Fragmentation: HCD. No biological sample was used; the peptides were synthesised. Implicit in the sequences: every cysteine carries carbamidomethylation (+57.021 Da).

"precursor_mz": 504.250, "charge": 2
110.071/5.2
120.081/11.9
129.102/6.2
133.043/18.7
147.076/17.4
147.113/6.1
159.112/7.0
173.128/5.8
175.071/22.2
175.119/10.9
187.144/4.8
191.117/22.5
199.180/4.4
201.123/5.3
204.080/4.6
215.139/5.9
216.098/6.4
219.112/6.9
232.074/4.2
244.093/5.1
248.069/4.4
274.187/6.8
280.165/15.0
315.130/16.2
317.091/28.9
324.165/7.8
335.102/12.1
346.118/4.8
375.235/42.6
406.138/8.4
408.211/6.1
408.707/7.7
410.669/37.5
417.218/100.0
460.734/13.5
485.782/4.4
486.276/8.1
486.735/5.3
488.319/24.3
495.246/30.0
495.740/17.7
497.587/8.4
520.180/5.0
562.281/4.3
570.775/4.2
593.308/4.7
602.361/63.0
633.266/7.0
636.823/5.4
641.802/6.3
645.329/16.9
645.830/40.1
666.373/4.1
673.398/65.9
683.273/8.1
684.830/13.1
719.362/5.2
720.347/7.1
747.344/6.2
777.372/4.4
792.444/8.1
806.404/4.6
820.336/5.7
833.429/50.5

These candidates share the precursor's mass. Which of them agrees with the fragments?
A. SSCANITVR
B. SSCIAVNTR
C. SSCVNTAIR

A (SSCANITVR). Per candidate, the matched b and y ions number 14 for A, 7 for B and 7 for C.

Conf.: firm
Labelled peaks: {"417.218": "y7++", "673.398": "y6", "602.361": "y5", "833.429": "y7", "375.235": "y3", "495.246": "precursor-H2O++", "317.091": "b3-H2O", "488.319": "y4", "175.071": "b2", "133.043": "imm(C(cam))", "495.740": "precursor-NH3++", "147.076": "a2", "460.734": "y8++", "335.102": "b3", "175.119": "y1", "406.138": "b4", "408.707": "y7-NH3++", "633.266": "b6", "274.187": "y2", "408.211": "y7-H2O++", "215.139": "internal IT", "173.128": "internal TV-CO", "201.123": "internal TV", "520.180": "b5", "346.118": "internal CAN", "187.144": "internal IT-CO", "204.080": "internal CA-CO", "248.069": "internal SC", "232.074": "internal CA"}